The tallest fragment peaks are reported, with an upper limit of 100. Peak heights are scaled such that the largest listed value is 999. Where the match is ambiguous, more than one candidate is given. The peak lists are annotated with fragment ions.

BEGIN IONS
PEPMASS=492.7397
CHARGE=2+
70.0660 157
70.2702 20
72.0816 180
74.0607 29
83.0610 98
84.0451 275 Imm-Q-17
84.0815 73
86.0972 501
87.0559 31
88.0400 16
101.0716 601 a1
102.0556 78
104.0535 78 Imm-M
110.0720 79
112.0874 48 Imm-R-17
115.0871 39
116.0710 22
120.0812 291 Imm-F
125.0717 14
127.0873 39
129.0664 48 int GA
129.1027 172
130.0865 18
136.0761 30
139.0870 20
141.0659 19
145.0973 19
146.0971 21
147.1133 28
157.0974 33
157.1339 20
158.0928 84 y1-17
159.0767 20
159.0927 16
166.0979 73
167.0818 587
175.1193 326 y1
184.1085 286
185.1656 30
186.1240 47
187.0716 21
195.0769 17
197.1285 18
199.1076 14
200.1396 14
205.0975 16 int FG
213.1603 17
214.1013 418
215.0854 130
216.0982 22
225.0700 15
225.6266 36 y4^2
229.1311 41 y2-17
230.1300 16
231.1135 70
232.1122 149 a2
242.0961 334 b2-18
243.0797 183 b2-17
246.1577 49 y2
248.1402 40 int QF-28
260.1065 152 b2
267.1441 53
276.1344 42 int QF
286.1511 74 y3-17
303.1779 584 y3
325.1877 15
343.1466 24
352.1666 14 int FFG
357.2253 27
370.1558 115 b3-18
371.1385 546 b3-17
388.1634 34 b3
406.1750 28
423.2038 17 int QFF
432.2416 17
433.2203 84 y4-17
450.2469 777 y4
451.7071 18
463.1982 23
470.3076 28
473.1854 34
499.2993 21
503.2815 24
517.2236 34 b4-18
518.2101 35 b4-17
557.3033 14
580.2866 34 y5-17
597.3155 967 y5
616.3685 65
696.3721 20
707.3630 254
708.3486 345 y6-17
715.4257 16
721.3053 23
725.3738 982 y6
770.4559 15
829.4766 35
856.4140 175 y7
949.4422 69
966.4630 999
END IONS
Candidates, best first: {"QMQFFGAR": "firm"}
Intensity explained: 58%
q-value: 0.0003
Observed mass: 983.465 Da
Residues the ladder does not order: none

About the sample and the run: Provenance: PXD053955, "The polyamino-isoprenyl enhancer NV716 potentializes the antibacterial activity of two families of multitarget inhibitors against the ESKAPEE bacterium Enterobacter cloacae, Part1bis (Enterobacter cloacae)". The sample was taken from Enterobacter cloacae. Sample details: strain: ATCC 23355; material: cell lysate; extract: streptavidin enrichment of click-labelled proteins. The protein sample was treated with trypsin for digestion. Acquisition instrument: Q Exactive Plus. Fragment m/z values are singly charged equivalents where a charge could be assigned, and as recorded otherwise.